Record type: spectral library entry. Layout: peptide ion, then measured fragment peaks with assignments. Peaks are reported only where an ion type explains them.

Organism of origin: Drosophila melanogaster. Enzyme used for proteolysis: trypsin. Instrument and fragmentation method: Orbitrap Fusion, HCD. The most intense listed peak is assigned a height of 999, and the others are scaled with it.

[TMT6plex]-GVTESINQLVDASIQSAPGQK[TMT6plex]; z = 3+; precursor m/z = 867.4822
173.128 47 "internal-VT-CO"
198.087 57 "internal-QS-H2O"
201.123 62 "internal-VT"
215.102 27 "internal-VD"
216.098 40 "internal-QS"
228.134 40 "internal-IN"
230.170 190 "intact tag"
243.108 186 "internal-NQ"
328.186 26 "internal-LVD"
329.708 78 "y4++"
356.192 67 "internal-INQ"
376.275 156 "y1"
386.260 40 "b2"
487.307 74 "b3"
504.334 75 "y2"
561.356 110 "y3"
563.819 33 "y9-H2O++"
616.351 150 "b4"
658.408 999 "y4"
685.370 161 "b5-H2O"
703.382 357 "b5"
729.445 158 "y5"
788.472 66 "a6"
798.454 89 "b6-H2O"
816.470 491 "b6"
926.529 31 "y7-H2O"
927.514 53 "y7-NH3"
930.507 202 "b7"
944.537 101 "y7"
1030.576 40 "a8"
1058.564 216 "b8"
1143.657 27 "a9"
1144.655 39 "y9"
1171.651 115 "b9"
1270.723 43 "b10"
1330.711 26 "y11"
1385.750 65 "b11"
1456.784 27 "b12"
1525.804 38 "b13-H2O"
Probability correct: 98%

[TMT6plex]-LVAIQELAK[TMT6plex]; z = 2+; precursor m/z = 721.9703
171.113 22 "internal-VA"
185.128 23 "internal-AI"
230.170 999 "intact tag"
242.149 26 "internal-IQ"
258.108 43 "internal-QE"
313.187 36 "internal-AIQ"
315.259 311 "a1"
343.254 697 "b1"
371.193 48 "internal-IQE"
376.275 394 "y1"
414.327 95 "a2"
442.229 34 "internal-AIQE"
442.322 516 "b2"
447.312 314 "y2"
485.365 53 "a3"
513.359 631 "b3"
560.396 215 "y3"
598.448 42 "a4"
626.443 314 "b4"
671.430 26 "y4-H2O"
689.438 188 "y4"
713.456 27 "parent-NH3++"
726.507 25 "a5"
754.502 216 "b5"
799.489 40 "y5-H2O"
800.470 94 "y5-NH3"
817.497 255 "y5"
855.551 54 "a6"
883.543 297 "b6"
930.581 203 "y6"
968.635 26 "a7"
996.628 134 "b7"
1001.617 317 "y7"
1067.665 80 "b8"
1100.687 203 "y8"
Probability correct: 99%

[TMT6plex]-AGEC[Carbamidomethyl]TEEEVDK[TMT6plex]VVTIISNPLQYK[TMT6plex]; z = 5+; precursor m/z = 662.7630
136.075 106 "immonium Y"
183.112 96 "internal-VT-H2O"
187.144 167 "internal-TI-CO"
201.123 89 "internal-VT"
215.139 104 "internal-TI"
230.169 552 "intact tag"
231.097 151 "internal-TE"
241.081 157 "internal-EE-H2O"
259.092 215 "internal-EE"
339.202 123 "internal-PLQ"
358.229 110 "b2"
376.275 377 "y1"
457.334 85 "internal-K[TMT6plex]V"
473.292 195 "internal-DK[TMT6plex]"
487.272 395 "b3"
539.339 505 "y2"
572.360 348 "internal-VDK[TMT6plex]"
619.304 84 "a4"
647.301 387 "b4"
650.370 212 "y3-NH3"
667.396 999 "y3"
671.429 180 "internal-VDK[TMT6plex]V"
730.339 112 "b5-H2O"
748.349 207 "b5"
780.483 112 "y4"
853.918 243 "b11++"
877.390 387 "b6"
877.533 475 "y5"
903.453 262 "b12++"
994.504 243 "b14-H2O++"
1006.435 303 "b7"
1135.476 175 "b8"
Probability correct: 99%